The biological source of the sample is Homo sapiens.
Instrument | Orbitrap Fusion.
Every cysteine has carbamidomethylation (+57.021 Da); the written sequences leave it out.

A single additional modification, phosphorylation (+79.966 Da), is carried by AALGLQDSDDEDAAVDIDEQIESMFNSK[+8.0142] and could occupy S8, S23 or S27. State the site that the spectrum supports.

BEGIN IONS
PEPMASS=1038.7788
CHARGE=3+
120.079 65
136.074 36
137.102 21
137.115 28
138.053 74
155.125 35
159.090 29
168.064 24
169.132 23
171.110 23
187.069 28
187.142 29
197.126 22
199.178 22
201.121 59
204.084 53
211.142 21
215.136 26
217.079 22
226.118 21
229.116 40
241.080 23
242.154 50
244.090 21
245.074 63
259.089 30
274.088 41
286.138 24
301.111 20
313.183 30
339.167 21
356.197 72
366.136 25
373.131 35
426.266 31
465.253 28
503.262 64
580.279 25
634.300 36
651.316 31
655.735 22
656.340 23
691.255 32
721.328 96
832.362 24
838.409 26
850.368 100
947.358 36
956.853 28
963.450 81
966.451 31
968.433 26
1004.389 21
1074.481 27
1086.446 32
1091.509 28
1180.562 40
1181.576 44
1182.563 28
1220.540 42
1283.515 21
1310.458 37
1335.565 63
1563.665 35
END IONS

Answer: S8 (AALGLQDS[+79.9663]DDEDAAVDIDEQIESMFNSK[+8.0142]). The observation of y6 at 721.328, y7 at 850.368 and y8 at 963.450 is consistent with S8 and inconsistent with S23. Putting the modification on S8 matches y6 at 721.328, y7 at 850.368 and y8 at 963.450; putting it on S27 does not.

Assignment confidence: 99%
Peak labels: 850.368 is y7, 721.328 is y6, 963.450 is y8, 356.197 is y3, 120.079 is imm(F), 503.262 is y4, 1335.565 is y11, 245.074 is int DE, 201.121 is int DI-CO, 242.154 is y2, 1220.540 is y10, 229.116 is int DI, 1310.458 is b12, 634.300 is y5, 155.125 is y1, 373.131 is int DEQ, 1563.665 is y13, 426.266 is b5, 313.183 is b4, 187.069 is int DA, 1091.509 is y9, 137.115 is y1-H2O, 1074.481 is y9-NH3, 968.433 is b10-H3PO4, 366.136 is int SMF, 832.362 is y7-H2O, 286.138 is int AVD, 171.110 is int LG, 217.079 is int ES, 339.167 is y3-NH3, 244.090 is int QD, 1283.515 is b13-H3PO4